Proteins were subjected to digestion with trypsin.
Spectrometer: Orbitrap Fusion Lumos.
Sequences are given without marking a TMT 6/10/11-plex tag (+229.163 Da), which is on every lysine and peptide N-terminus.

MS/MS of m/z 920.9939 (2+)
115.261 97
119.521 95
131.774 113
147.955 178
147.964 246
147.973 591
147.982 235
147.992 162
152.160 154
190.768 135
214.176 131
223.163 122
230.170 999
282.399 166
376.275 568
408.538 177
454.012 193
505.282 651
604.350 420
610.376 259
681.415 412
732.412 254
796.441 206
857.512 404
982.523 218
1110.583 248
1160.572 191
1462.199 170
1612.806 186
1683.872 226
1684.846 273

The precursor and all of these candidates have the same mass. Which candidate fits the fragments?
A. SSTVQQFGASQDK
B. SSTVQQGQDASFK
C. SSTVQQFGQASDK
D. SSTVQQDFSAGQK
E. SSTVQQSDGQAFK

B, which is SSTVQQGQDASFK.

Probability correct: 99%
Fragment annotation:
ion	m/z
cleaved tag	230.170
b3	505.282
y1	376.275
b4	604.350
y4	681.415
y3	610.376
b5	732.412
y5	796.441
b9	1160.572